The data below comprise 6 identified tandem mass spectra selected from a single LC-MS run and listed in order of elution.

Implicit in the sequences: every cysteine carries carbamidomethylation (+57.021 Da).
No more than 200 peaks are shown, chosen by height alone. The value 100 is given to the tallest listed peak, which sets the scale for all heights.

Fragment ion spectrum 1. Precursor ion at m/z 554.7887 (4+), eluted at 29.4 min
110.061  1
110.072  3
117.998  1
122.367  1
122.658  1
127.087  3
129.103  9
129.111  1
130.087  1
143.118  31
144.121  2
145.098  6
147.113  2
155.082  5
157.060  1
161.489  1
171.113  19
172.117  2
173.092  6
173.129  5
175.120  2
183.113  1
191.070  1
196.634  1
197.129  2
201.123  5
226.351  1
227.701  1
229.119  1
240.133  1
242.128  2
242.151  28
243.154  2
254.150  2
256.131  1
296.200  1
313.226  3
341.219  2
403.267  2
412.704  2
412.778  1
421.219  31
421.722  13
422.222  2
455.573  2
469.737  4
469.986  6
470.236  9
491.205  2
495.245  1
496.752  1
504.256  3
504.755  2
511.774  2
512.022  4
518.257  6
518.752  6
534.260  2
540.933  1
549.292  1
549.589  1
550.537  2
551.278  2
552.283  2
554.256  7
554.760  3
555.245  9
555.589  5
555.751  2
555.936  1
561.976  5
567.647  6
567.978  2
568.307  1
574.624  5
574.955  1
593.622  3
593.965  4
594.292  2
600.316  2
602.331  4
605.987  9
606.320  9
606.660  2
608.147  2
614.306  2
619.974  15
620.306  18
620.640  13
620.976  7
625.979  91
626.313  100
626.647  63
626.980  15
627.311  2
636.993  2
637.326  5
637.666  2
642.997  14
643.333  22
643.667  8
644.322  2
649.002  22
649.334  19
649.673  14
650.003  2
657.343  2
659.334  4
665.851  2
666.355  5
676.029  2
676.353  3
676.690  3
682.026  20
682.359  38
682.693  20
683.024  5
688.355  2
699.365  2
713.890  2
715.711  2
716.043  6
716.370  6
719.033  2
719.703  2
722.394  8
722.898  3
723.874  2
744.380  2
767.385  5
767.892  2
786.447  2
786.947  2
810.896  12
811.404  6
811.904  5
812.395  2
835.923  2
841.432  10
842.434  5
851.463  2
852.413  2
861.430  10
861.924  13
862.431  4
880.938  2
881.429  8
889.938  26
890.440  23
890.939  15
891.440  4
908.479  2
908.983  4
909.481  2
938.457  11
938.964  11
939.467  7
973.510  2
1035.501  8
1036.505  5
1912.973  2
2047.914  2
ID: GIAVPGTSSSRPQHPGQQQQR (prob. 99%)
Mods: none
Molecular formula: C91H150N34O31
Monoisotopic mass: 2215.1206 Da
Measured neutral mass: 2215.126 Da
Residues whose order the peaks leave open: G1-I2, S10-H14, G16-Q20
Assigned peaks:
y17+++ isotope 626.313
y17+++ 625.979
y17+++ 2nd isotope 626.647
y7++ 421.219
a2+ 143.118
b3+ 242.151
y16++ 889.938
y16++ isotope 890.440
b2+ 171.113
y17+++ 3rd isotope 626.980
y16++ 2nd isotope 890.939
y7++ isotope 421.722
y14++ 810.896
y17++ isotope 938.964
y17++ 938.457
y15++ 861.430
y7+ 841.432
y16-NH3++ 881.429
y17++ 2nd isotope 939.467
y14++ isotope 811.404
y15+++ 574.624
y7+ isotope 842.434
y14++ 2nd isotope 811.904
internal PG 155.082
y13++ 767.385
y16++ 3rd isotope 891.440
immonium H 110.072
internal PG-CO 127.087
y16+++ 593.622
a4+ 313.226
internal VPG 254.150
internal VP 197.129
precursor-NH3++++ 550.537
b3+ isotope 243.154
b4+ 341.219
y1+ 175.120
y13++ isotope 767.892
y7++ 2nd isotope 422.222
y15-H2O++ 852.413
a2+ isotope 144.121
y16-H2O++ 880.938
b14++ 688.355
y12++ 723.874
y6+ 744.380
y7-NH3++ 412.704
b2+ isotope 172.117
y15+++ isotope 574.955
y14+++ 540.933
internal PGT 256.131

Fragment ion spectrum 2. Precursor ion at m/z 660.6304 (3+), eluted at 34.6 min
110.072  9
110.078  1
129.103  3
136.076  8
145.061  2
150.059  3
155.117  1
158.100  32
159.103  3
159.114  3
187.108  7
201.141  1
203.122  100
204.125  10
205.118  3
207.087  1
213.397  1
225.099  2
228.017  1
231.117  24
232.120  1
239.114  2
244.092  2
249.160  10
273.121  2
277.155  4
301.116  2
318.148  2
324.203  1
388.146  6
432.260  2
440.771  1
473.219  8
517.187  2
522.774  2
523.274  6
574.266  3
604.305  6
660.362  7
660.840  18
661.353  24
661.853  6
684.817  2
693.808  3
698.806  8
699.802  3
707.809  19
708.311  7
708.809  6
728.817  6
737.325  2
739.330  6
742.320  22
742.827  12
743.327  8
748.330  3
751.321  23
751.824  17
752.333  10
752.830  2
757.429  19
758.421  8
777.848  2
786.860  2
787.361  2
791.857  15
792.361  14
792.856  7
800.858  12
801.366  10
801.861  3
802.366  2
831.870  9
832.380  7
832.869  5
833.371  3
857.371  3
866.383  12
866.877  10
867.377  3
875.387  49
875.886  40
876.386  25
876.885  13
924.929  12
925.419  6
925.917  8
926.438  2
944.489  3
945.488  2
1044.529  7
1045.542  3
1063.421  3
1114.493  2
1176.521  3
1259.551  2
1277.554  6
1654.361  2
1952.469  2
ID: MVSGQDESSDKEITHSVM (prob. 99%)
Mods: none
Molecular formula: C79H130N22O33S2
Monoisotopic mass: 1978.8612 Da
Measured neutral mass: 1978.869 Da
Residues whose order the peaks leave open: G4-Q5, D6-D10, K11-I13, H15-S16
Assigned peaks:
a2+ 203.122
y16++ 875.387
y16++ isotope 875.886
y16++ 2nd isotope 876.386
b2+ 231.117
y16++ 3rd isotope 876.885
b16++ 866.383
y17++ 924.929
a2+ isotope 204.125
y15++ 831.870
immonium H 110.072
y4+ 473.219
internal VS 187.108
y13++ 739.330
internal SGQD 388.146
y5+ 574.266
b16-H2O++ 857.371
internal VS-CO 159.114
y1+ 150.059
y8+ 944.489
internal HS 225.099
y8+ isotope 945.488
b3+ 318.148
internal SGQ 273.121
internal GQD 301.116
internal TH 239.114
internal SG 145.061
internal QD 244.092
b2+ isotope 232.120
internal HS-H2O 207.087

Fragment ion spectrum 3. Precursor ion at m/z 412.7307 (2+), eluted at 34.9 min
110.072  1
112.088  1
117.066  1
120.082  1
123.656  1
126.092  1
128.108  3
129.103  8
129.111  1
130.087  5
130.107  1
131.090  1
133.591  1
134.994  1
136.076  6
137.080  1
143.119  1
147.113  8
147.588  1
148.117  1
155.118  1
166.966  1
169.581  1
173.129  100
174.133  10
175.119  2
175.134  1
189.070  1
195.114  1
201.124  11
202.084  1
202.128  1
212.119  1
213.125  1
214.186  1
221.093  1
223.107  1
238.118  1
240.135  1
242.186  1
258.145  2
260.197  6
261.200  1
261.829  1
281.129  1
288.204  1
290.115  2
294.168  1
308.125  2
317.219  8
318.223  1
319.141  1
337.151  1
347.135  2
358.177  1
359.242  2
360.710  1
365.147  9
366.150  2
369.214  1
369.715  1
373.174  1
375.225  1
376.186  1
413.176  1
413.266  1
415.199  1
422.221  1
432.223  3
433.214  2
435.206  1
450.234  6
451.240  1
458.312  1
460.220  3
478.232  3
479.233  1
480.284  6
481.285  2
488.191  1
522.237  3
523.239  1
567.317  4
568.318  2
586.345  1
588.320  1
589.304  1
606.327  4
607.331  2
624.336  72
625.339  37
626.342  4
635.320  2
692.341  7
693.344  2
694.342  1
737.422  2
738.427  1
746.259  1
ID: SLGSYGLK (prob. 99%)
Mods: none
Molecular formula: C37H61N9O12
Monoisotopic mass: 823.4440 Da
Measured neutral mass: 823.447 Da
Residues whose order the peaks leave open: none
Assigned peaks:
a2+ 173.129
y6+ 624.336
y6+ isotope 625.339
b2+ 201.124
a2+ isotope 174.133
internal GSYG 365.147
y1+ 147.113
y3+ 317.219
y1-H2O+ 129.103
y4+ 480.284
y2+ 260.197
immonium Y 136.076
y1-NH3+ 130.087
y6+ 2nd isotope 626.342
y5+ 567.317
y6-H2O+ 606.327
internal GSY 308.125
internal GSY-H2O 290.115
y6-H2O+ isotope 607.331
y5+ isotope 568.318
y7+ 737.422
y4+ isotope 481.285
internal GSYG isotope 366.150
b3+ 258.145
y7+ isotope 738.427
y3+ isotope 318.223
y7++ 369.214
internal YG 221.093
y7++ isotope 369.715
y2-H2O+ 242.186
y1+ isotope 148.117
b2+ isotope 202.128
b3-H2O+ 240.135
y2+ isotope 261.200
immonium Y isotope 137.080
y1-H2O+ isotope 130.107
y1-NH3+ isotope 131.090

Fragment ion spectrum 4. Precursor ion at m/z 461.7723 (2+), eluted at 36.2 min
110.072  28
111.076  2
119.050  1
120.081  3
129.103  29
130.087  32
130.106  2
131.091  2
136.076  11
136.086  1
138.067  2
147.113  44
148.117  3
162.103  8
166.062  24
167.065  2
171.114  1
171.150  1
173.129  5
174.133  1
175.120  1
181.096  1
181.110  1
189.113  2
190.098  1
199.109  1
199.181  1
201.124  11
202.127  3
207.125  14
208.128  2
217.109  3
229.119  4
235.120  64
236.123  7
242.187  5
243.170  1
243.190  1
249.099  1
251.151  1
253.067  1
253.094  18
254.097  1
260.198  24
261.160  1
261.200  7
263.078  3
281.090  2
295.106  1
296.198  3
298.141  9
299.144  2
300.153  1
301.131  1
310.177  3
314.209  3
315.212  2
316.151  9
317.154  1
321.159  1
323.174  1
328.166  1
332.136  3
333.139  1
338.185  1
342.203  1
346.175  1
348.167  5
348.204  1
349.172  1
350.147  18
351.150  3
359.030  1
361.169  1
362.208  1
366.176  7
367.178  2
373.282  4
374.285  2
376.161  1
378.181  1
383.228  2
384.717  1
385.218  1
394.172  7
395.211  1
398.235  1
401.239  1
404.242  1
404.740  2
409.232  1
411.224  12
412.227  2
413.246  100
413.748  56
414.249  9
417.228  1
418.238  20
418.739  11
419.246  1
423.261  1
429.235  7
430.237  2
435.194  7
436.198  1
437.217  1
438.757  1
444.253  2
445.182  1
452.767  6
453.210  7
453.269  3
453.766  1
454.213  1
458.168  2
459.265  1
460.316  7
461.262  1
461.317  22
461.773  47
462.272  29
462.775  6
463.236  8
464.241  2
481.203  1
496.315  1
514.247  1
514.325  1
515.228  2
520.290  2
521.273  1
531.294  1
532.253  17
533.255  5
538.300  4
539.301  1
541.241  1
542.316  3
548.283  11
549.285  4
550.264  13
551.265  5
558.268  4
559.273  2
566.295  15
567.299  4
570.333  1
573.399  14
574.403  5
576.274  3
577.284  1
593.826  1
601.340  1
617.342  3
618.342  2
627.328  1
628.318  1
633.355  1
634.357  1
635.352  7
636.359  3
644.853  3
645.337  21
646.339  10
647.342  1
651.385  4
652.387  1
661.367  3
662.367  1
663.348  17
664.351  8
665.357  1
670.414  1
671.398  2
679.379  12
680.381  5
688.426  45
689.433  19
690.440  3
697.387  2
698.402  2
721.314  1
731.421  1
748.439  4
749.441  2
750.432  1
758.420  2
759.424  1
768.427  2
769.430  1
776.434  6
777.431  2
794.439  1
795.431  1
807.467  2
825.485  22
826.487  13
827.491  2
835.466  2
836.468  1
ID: PHDLSLLK (prob. 99%)
Mods: none
Molecular formula: C42H71N11O12
Monoisotopic mass: 921.5284 Da
Measured neutral mass: 921.530 Da
Residues whose order the peaks leave open: L4-S5
Assigned peaks:
y7++ 413.246
b2+ 235.120
y7++ isotope 413.748
precursor++ 461.773
y6+ 688.426
y1+ 147.113
y1-NH3+ 130.087
y1-H2O+ 129.103
precursor++ isotope 462.272
immonium H 110.072
y2+ 260.198
y7+ 825.485
b6-H2O+ 645.337
y6+ isotope 689.433
b3+ 350.147
internal HD 253.094
b6+ 663.348
b5-H2O+ 532.253
a2+ 207.125
y5+ 573.399
y7+ isotope 826.487
b5+ 550.264
internal LS 201.124
b6-H2O+ isotope 646.339
internal DLS 316.151
y7++ 2nd isotope 414.249
internal DLS-H2O 298.141
b6+ isotope 664.351
b2+ isotope 236.123
internal HDLS 453.210
internal HDL 366.176
internal DLSL 429.235
y2+ isotope 261.200
a6+ 635.352
precursor-H2O++ 452.767
precursor++ 2nd isotope 462.775
b7+ 776.434
b5-H2O+ isotope 533.255
b5+ isotope 551.265
internal LS-CO 173.129
y5+ isotope 574.403
y2-H2O+ 242.187
y3+ 373.282
internal DL 229.119
a7+ 748.439
b3+ isotope 351.150
a6+ isotope 636.359
y1+ isotope 148.117
b3-H2O+ 332.136
y6+ 2nd isotope 690.440
internal LSL-H2O 296.198
internal LSL 314.209
b2-H2O+ 217.109
precursor-H2O++ isotope 453.269
internal LS isotope 202.127
b7+ isotope 777.431
y1-H2O+ isotope 130.106
y6-NH3+ 671.398
a7+ isotope 749.441
b7-H2O+ 758.420
y1-NH3+ isotope 131.091
y7-H2O+ 807.467
a2+ isotope 208.128
internal DLS-H2O isotope 299.144
internal DLSL isotope 430.237
y7+ 2nd isotope 827.491
internal HDL isotope 367.178
immonium H isotope 111.076
y3+ isotope 374.285
internal HDLS isotope 454.213
internal HD isotope 254.097
y7-H2O++ 404.242
y6-H2O+ 670.414
y2-H2O+ isotope 243.190
internal DLS isotope 317.154
b7-H2O+ isotope 759.424
b6-H2O+ 2nd isotope 647.342
internal LS-CO isotope 174.133
b6-H2O++ 323.174
b6+ 2nd isotope 665.357
y2-NH3+ 243.170
b3-H2O+ isotope 333.139

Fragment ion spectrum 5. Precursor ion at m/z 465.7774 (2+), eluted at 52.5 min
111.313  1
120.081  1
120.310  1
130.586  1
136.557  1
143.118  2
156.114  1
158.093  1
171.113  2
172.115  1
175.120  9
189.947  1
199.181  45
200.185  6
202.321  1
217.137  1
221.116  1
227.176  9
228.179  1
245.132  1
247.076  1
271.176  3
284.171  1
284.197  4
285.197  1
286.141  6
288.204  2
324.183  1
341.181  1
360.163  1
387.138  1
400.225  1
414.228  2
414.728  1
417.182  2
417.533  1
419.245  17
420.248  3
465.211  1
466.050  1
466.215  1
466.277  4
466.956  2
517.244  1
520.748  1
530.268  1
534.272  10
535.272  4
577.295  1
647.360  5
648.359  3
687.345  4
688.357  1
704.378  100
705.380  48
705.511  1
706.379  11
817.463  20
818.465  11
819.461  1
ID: LLGLDMLR (prob. 99%)
Mods: none
Molecular formula: C41H75N11O11S
Monoisotopic mass: 929.5368 Da
Measured neutral mass: 929.540 Da
Residues whose order the peaks leave open: none
Assigned peaks:
y6+ 704.378
y6+ isotope 705.380
a2+ 199.181
y7+ 817.463
y3+ 419.245
y6+ 2nd isotope 706.379
y7+ isotope 818.465
y4+ 534.272
y1+ 175.120
b2+ 227.176
internal GLD 286.141
a2+ isotope 200.185
y5+ 647.360
b3+ 284.197
y4+ isotope 535.272
y6-NH3+ 687.345
y3+ isotope 420.248
y5+ isotope 648.359
y2-NH3+ 271.176
internal LG-CO 143.118
internal LG 171.113
internal GLDM 417.182
y2+ 288.204
y7+ 2nd isotope 819.461
b2+ isotope 228.179
internal ML-CO 217.137
y4-NH3+ 517.244
y1-NH3+ 158.093
y5++ 324.183
internal DM 247.076
internal LG isotope 172.115
internal LDM 360.163
internal ML 245.132
y7-H2O++ 400.225

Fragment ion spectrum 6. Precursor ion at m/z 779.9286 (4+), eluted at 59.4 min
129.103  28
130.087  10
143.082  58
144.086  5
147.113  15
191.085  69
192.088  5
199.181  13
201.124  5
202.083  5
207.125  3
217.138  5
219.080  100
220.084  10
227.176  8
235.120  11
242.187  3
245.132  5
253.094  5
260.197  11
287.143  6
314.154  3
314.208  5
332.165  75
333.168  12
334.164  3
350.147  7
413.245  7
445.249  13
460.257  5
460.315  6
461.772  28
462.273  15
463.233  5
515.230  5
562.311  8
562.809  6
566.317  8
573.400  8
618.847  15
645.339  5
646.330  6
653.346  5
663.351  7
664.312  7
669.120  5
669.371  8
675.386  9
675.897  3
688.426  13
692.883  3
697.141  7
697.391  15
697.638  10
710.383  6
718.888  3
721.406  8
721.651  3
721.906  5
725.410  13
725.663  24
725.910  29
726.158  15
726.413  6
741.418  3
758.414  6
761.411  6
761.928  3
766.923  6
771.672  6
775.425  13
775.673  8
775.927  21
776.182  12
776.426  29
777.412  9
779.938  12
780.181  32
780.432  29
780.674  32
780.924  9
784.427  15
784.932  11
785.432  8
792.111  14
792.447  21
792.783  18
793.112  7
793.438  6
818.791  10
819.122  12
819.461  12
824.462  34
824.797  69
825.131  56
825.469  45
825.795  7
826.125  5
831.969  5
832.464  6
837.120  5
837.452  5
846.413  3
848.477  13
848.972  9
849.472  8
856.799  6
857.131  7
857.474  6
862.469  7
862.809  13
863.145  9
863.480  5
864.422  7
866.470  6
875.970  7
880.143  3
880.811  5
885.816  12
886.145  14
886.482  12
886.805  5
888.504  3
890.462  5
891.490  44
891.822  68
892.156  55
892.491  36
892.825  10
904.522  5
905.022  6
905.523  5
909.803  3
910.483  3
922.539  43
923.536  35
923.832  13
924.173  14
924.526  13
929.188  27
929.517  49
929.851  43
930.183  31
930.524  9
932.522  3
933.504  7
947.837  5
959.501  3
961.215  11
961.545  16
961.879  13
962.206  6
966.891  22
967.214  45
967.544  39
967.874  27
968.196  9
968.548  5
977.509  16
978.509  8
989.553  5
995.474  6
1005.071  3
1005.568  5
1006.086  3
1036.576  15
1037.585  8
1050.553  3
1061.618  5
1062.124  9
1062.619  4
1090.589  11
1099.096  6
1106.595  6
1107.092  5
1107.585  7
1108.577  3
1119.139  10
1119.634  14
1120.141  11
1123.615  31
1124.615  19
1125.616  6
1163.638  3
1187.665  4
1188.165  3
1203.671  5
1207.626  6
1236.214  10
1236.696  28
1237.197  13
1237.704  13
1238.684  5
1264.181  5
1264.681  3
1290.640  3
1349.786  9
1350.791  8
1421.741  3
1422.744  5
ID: SMLLSNPHDLSLLKERN(deam)PPLAEALLSGSL (prob. 85%); alternatively something unlisted (prob. 15%)
Mods: deamidation on N17
Molecular formula: C137H230N36O44S
Monoisotopic mass: 3115.6587 Da
Measured neutral mass: 3115.685 Da
Residues whose order the peaks leave open: S1-M2, S11-L12, E15-S26, G27-L29
Assigned peaks:
b2+ 219.080
b3+ 332.165
y23+++ isotope 824.797
a2+ 191.085
y25+++ isotope 891.822
y23+++ 2nd isotope 825.131
y25+++ 2nd isotope 892.156
y26+++ isotope 929.517
y23+++ 3rd isotope 825.469
y25+++ 891.490
y26+++ 2nd isotope 929.851
y25+++ 3rd isotope 892.491
y23+++ 824.462
y26+++ 3rd isotope 930.183
y15-NH3++ isotope 776.426
y27++++ 2nd isotope 725.910
y26+++ 929.188
y27++++ isotope 725.663
y27+++ 966.891
y22+++ isotope 792.447
y15-NH3++ 775.927
y22+++ 2nd isotope 792.783
y26++++ isotope 697.391
y15++ 784.427
y27++++ 3rd isotope 726.158
y22+++ 792.111
y21++ isotope 1119.634
b14++ 775.425
b4+ 445.249
y27++++ 725.410
y16++ 848.477
y24+++ isotope 862.809
b3+ isotope 333.168
y15++ isotope 784.932
y21++ 2nd isotope 1120.141
y23++ 1236.214
b2+ isotope 220.084
y21++ 1119.139
y26++++ 2nd isotope 697.638
y16++ isotope 848.972
y24+++ 2nd isotope 863.145
y20++ isotope 1062.124
y16++ 2nd isotope 849.472
y15++ 2nd isotope 785.432
precursor-NH3++++ 775.673
y24+++ 862.469
internal PHDLSL 663.351
internal PHD 350.147
y22+++ 3rd isotope 793.112
y26++++ 697.141
y17++ 905.022
b9+ 995.474
b14-NH3++ 766.923
b6+ 646.330
y17++ isotope 905.523
y19++ isotope 1005.568
y20++ 1061.618
y24+++ 3rd isotope 863.480
a2+ isotope 192.088
internal PHDL 463.233
y2-H2O+ 201.124
internal LLS 314.208
b26+++ 947.837
y22++ 1187.665
y20++ 2nd isotope 1062.619
b3-H2O+ 314.154
y19++ 1005.071
b12-H2O+ 1290.640
b13+ 1421.741
y22++ isotope 1188.165

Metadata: Sampled organism(s): Homo sapiens. Fragmentation mode: HCD.